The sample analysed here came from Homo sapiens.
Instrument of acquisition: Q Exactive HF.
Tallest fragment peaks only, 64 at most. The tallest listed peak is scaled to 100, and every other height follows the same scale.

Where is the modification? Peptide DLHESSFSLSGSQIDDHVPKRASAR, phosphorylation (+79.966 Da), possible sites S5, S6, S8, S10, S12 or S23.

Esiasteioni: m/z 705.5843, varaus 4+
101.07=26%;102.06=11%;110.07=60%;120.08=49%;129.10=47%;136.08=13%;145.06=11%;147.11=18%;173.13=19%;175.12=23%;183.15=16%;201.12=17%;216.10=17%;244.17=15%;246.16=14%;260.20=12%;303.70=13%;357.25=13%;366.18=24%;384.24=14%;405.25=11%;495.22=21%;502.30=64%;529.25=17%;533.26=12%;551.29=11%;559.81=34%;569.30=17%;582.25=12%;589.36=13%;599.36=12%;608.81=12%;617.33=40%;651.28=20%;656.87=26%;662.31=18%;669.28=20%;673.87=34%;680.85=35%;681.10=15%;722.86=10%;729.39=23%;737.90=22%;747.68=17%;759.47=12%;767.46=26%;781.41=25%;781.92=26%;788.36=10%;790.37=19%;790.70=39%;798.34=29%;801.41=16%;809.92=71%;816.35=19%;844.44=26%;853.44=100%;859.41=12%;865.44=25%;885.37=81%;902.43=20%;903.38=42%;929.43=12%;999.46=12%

The modification is on S23: DLHESSFSLSGSQIDDHVPKRAS[Phospho]AR. Localization to S23 is in line with y9(2+) at 551.29, y12(2+) at 722.86 and y7 at 865.44; localization to S12 is not. With the modification on S23 there is a fit to y9(2+) at 551.29, y12(2+) at 722.86 and y7 at 865.44; with it on S10 there is not. Ion evidence (y7 at 865.44, y16(2+) at 902.43 and b8 at 903.38) fits S23, not S8.

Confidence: 99%
What each peak is:
| m/z | ion |
|---|---|
| 175.12 | y1 |
| 246.16 | y2 |
| 865.44 | y7 |
| 551.29 | y9(2+) |
| 722.86 | y12(2+) |
| 902.43 | y16(2+) |
| 366.18 | b3 |
| 495.22 | b4 |
| 582.25 | b5 |
| 669.28 | b6 |
| 816.35 | b7 |
| 903.38 | b8 |
| 767.46 | y7-98 |
| 384.24 | y7-98(2+) |
| 502.30 | y9-98(2+) |
| 559.81 | y10-98(2+) |
| 617.33 | y11-98(2+) |
| 673.87 | y12-98(2+) |
| 737.90 | y13-98(2+) |
| 781.41 | y14-98(2+) |
| 809.92 | y15-98(2+) |
| 853.44 | y16-98(2+) |
| 651.28 | b6-18 |
| 798.34 | b7-18 |
| 885.37 | b8-18 |
| 201.12 | a2 |
| 788.36 | a7 |
| 681.10 | prec-98(4+) |
| 145.06 | internal-SG |
| 216.10 | internal-SQ |
| 101.07 | imm. Q |
| 102.06 | imm. E |
| 110.07 | imm. H |
| 120.08 | imm. F |
| 781.92 | y14-98(2+) isotope |